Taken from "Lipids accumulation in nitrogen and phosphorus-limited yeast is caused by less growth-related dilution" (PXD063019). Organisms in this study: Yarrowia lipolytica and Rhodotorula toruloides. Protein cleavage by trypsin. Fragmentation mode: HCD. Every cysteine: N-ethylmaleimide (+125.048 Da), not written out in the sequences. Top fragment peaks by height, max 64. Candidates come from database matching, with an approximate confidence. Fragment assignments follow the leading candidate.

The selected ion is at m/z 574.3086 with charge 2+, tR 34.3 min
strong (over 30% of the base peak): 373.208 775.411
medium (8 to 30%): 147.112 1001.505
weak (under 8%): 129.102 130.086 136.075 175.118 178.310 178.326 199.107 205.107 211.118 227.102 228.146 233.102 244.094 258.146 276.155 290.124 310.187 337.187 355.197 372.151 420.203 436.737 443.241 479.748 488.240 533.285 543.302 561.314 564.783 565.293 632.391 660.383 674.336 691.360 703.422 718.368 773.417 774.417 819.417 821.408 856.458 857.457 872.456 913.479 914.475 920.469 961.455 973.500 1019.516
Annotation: 147.112 y1; 276.155 y2; 373.208 y3; 488.240 y4; 674.336 y6; 821.408 y7; 920.469 y8; 228.146 b2; 561.314 b5; 660.383 b6; 775.411 b7; 872.456 b8; 436.737 b8²⁺; 1001.505 b9; 129.102 y1-H2O; 130.086 y1-NH3; 258.146 y2-H2O; 355.197 y3-H2O; 211.118 b2-NH3; 310.187 b3-NH3; 543.302 b5-H2O; 632.391 a6; 199.107 internal PE-CO; 227.102 internal PE
Leading candidate: ARVFSVDPEK
Probability correct: 99%
PTMs: none
Formula: C51H82N14O16
Error: -0.6 ppm
Observed mass: 1146.603 Da
Order taken from the database: A1-R2